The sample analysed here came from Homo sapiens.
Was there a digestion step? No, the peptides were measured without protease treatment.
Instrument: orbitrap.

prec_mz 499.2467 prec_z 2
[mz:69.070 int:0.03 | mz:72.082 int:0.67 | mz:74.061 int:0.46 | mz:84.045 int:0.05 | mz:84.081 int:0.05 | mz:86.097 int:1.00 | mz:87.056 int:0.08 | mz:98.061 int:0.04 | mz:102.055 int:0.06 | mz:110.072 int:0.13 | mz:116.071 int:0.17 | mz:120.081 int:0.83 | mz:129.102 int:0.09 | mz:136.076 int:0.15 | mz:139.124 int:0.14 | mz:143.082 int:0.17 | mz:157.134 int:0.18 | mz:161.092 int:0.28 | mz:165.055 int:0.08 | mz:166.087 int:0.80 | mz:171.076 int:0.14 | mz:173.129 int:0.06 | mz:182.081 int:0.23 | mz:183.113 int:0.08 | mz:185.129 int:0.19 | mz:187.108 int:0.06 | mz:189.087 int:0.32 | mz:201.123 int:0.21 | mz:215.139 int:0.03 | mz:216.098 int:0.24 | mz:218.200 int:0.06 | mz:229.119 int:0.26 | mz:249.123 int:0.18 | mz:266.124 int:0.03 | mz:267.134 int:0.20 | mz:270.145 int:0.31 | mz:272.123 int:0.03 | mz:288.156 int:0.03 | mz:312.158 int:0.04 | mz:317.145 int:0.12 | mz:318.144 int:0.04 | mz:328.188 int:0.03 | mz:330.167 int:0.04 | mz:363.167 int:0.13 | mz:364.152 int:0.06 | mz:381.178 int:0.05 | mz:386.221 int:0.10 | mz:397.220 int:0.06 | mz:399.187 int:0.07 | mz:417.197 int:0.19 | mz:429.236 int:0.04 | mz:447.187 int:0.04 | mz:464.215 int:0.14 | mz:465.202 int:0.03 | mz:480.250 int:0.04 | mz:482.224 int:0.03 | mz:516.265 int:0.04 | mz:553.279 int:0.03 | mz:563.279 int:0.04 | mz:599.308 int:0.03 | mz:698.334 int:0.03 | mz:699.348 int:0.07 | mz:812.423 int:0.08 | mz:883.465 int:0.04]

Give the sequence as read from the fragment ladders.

At charge 2+, a precursor m/z of 499.2467 gives a neutral mass of 996.479 Da.

y ladder (C-terminus first), start = water + proton (19.018):
y1 166.087: +147.069 = F
y2 267.134: +101.047 = T
y3 381.178: +114.044 = N
y4 482.224: +101.046 = T
Between the last y ion and the whole peptide (MH+): 515.26 = a gap that this step does not resolve

Stepping through the b ions from the N-terminus, beginning from a proton (1.007):
b2 189.087: +188.080 = a mass that would fit G + M, or S + T
b3 288.156: +99.069 = V
b4 417.197: +129.041 = E
b5 516.265: +99.068 = V

These singly charged ions give only part of the sequence: (188.080 Da)VEVTNTF.

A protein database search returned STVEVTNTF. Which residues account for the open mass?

Gap 188.080 -> ST (188.080)
Peptide mass: 996.476 Da (calculated).

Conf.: 0.99
Fragment ions: 120.081 [F immonium], 166.087 [y1], 72.082 [V immonium], 74.061 [T immonium], 189.087 [b2], 270.145 [b3-H2O], 161.092 [a2], 229.119 [internal VE], 216.098 [internal TN], 201.123 [internal TV], 267.134 [y2], 417.197 [b4], 249.123 [y2-H2O], 171.076 [b2-H2O], 464.215 [y4-H2O], 363.167 [y3-H2O], 317.145 [internal TNT], 183.113 [internal TV-H2O], 87.056 [N immonium], 399.187 [b4-H2O], 364.152 [y3-NH3], 173.129 [internal TV-CO], 102.055 [E immonium], 84.045 [E-H2O immonium], 381.178 [y3], 429.236 [internal TVEV], 563.279 [y5-H2O], 516.265 [b5], 330.167 [internal TVE], 312.158 [internal TVE-H2O], 599.308 [b6-H2O], 328.188 [internal VEV], 465.202 [y4-NH3], 288.156 [b3], 482.224 [y4]